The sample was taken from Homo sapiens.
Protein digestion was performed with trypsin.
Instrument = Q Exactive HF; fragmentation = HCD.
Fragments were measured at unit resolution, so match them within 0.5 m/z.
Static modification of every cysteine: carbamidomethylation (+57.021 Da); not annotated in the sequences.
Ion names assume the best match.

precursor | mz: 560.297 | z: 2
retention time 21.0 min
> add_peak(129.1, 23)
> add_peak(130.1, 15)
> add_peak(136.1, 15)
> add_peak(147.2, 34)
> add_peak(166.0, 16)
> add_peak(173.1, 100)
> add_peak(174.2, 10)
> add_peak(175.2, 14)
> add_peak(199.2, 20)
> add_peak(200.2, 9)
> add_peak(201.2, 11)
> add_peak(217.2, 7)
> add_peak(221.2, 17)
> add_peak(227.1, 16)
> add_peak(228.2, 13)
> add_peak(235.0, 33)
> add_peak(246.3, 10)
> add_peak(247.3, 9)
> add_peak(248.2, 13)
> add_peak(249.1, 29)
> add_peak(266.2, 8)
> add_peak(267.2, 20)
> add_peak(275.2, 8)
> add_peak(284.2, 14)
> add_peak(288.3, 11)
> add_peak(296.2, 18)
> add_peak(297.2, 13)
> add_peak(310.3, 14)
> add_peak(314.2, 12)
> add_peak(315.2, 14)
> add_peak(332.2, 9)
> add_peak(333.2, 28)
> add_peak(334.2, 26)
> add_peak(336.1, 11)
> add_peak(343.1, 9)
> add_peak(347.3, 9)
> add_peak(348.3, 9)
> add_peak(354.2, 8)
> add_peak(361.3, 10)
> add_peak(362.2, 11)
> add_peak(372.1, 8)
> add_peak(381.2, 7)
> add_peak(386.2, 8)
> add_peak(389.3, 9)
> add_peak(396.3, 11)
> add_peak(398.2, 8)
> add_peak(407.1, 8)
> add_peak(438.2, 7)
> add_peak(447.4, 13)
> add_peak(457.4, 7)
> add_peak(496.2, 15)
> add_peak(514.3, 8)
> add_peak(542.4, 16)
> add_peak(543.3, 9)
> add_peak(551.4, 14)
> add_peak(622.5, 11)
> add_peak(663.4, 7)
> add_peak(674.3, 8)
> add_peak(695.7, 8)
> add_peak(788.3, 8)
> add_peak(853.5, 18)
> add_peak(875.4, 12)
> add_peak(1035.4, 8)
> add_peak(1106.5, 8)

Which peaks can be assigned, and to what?
y1+ +K = 147.2, y2+ +H = 284.2, y3+ +N = 398.2, y6+ +LAI = 695.7, y6++ = 348.3, y8+ +SA = 853.5, b2+ +EH = 267.2, b3+ +S = 354.2, y1-H2O+ = 129.1, y2-H2O+ = 266.2, y3-NH3+ = 381.2, b2-H2O+ = 249.1, b3-H2O+ = 336.1, b4-H2O+ = 407.1, precursor-H2O++ = 551.4

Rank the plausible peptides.
* EHSALAINHK (99%)

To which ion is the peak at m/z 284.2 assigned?
That peak, m/z 284.2, is y2+: the last 2 residues (HK), charge 1+.

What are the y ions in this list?
y1, y2, y3, y6 and y8.